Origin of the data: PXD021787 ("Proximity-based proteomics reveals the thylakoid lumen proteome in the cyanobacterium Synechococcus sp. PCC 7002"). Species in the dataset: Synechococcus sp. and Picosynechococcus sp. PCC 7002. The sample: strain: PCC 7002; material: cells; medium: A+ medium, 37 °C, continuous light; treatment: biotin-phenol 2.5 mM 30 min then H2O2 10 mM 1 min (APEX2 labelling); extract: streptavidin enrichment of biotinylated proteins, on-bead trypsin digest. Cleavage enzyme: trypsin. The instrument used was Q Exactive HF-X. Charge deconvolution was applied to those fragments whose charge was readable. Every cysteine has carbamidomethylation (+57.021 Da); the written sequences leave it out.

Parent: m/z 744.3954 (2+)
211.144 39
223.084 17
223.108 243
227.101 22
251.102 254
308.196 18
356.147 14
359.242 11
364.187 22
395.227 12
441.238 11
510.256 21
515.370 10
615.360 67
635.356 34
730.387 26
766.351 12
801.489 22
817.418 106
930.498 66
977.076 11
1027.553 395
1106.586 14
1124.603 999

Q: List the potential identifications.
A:
1. SYLPPLSDQQIAR, probability 99%

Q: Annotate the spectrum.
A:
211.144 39 internal LP
223.084 17 unassigned
223.108 243 a2
227.101 22 unassigned
251.102 254 b2
308.196 18 internal LPP
356.147 14 unassigned
359.242 11 y3
364.187 22 b3
395.227 12 internal PPLS
441.238 11 unassigned
510.256 21 internal PPLSD
515.370 10 unassigned
615.360 67 y5
635.356 34 unassigned
730.387 26 y6
766.351 12 unassigned
801.489 22 unassigned
817.418 106 y7
930.498 66 y8
977.076 11 unassigned
1027.553 395 y9
1106.586 14 y10-H2O
1124.603 999 y10

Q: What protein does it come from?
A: Ribulose bisphosphate carboxylase small subunit (cbbS, Q44178, Picosynechococcus sp.), residues 14 to 26.

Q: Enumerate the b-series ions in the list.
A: b2 and b3.